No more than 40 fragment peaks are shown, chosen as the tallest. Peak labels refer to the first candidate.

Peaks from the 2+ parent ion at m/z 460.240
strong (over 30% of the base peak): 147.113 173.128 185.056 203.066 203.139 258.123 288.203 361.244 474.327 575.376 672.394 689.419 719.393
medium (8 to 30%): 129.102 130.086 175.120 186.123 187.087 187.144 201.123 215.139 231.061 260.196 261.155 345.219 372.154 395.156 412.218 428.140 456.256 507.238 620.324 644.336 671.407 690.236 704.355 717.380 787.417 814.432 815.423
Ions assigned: 147.113 -> y1; 260.196 -> y2; 361.244 -> y3; 474.327 -> y4; 575.376 -> y5; 689.419 -> y6; 231.061 -> b2; 129.102 -> y1-H2O; 130.086 -> y1-NH3; 671.407 -> y6-H2O; 672.394 -> y6-NH3; 787.417 -> y7-NH3; 428.140 -> b4-H2O; 203.066 -> a2; 187.144 -> TI-CO internal; 215.139 -> TI internal
Candidates, best first: {"DDNTITIK": "near certain, 99%"}
Calculated mass: 918.4658 Da; Backbone bonds with an ion: 6 of 7; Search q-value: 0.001; Observed mass: 918.465 Da; Order taken from the database: none

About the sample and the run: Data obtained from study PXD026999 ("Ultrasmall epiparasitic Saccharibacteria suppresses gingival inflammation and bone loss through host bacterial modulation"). The sample under study is from Schaalia odontolytica. Conditions of this sample: material: cell wall; medium: brain heart infusion (BHI) broth; time: 24 h growth; extract: mutanolysin-released cell wall proteins. Proteins were cut into peptides with trypsin. Instrument for these spectra: Orbitrap Fusion.